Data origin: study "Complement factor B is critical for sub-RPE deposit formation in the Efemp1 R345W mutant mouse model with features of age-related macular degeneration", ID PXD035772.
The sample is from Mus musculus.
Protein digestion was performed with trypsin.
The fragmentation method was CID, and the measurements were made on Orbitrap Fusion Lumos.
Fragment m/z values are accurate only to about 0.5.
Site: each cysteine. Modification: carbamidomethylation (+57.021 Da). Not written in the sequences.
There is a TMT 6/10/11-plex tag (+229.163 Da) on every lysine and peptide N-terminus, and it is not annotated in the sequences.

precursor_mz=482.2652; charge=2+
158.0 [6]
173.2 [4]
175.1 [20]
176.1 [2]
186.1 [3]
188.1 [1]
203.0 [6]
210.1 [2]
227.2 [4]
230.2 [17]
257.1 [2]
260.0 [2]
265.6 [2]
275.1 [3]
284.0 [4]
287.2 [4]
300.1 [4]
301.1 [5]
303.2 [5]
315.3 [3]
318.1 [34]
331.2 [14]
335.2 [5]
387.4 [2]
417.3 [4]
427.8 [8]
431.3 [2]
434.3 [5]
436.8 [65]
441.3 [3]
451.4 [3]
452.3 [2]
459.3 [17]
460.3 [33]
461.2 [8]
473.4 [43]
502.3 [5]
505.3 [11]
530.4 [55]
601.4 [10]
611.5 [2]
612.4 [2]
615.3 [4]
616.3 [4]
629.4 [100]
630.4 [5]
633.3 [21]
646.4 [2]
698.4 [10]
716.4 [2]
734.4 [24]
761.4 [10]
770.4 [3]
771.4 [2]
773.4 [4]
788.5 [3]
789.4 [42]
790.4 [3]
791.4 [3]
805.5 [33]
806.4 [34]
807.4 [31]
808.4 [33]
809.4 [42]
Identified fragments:
175.1 → y1
335.2 → y2
434.3 → y3
505.3 → y4
459.3 → b3
530.4 → b4
629.4 → b5
789.4 → b6
158.0 → y1-NH3
318.1 → y2-NH3
417.3 → y3-NH3
646.4 → y6-NH3
441.3 → b3-H2O
611.5 → b5-H2O
431.3 → a3
502.3 → a4
601.4 → a5
761.4 → a6
473.4 → parent-H2O++
630.4 → b5 isotope
790.4 → b6 isotope
Rank 1: AASAVCR
ID confidence: 0.95
Modified residues: only the fixed ones | Monoisotopic mass: 962.5170 Da | Error: -1.2 ppm | Backbone bonds with an ion: 4 of 6 | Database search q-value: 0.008 | Protein match: Cytochrome b-c1 complex subunit 1, mitochondrial (Uqcrc1, Q9CZ13) | Protein positions: 2-8